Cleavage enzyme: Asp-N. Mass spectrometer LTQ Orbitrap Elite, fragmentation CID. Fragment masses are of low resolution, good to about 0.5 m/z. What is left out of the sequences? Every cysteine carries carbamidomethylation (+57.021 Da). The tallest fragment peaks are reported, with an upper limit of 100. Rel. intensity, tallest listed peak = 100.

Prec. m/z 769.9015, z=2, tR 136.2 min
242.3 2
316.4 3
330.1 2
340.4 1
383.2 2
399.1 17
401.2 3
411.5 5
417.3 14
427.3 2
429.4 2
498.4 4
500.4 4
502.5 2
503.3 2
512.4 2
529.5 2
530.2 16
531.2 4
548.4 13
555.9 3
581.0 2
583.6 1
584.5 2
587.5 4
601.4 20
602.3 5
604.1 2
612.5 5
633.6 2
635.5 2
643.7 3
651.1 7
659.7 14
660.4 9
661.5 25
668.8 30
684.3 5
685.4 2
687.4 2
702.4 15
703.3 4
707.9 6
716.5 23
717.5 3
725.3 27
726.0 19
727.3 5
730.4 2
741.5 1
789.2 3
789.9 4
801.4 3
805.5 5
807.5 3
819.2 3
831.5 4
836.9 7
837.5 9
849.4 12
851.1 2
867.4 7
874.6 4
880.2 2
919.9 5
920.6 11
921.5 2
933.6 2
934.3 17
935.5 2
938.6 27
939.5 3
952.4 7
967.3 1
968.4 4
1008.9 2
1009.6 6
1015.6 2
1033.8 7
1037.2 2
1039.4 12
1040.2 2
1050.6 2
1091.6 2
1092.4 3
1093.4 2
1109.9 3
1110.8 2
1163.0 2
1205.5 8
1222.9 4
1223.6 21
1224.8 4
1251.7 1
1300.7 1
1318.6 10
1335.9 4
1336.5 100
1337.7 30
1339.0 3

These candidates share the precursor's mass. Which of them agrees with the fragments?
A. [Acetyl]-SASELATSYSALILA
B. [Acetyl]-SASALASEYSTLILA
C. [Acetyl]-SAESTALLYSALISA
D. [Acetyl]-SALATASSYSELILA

A, [Acetyl]-SASELATSYSALILA. Matched b and y ions by option: 19 for A, 9 for B, 5 for C and 6 for D.

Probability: 0.99
Identified fragments:
316.4,y3 +ILA
500.4,y5 +AL
587.5,y6 +S
837.5,y8 +SY
938.6,y9 +T
1009.6,y10 +A
417.3,b4
530.2,b5 +L
601.4,b6 +A
702.4,b7 +T
789.2,b8 +S
952.4,b9 +Y
1039.4,b10 +S
1223.6,b12 +AL
1336.5,b13 +I
920.6,y9-18
399.1,b4-18
684.3,b7-18
934.3,b9-18
1092.4,b11-18
1205.5,b12-18
1318.6,b13-18
531.2,b5 13C
602.3,b6 13C
685.4,b7-18 13C
703.3,b7 13C
921.5,y9-18 13C
935.5,b9-18 13C
939.5,y9 13C
1040.2,b10 13C
1093.4,b11-18 13C
1337.7,b13 13C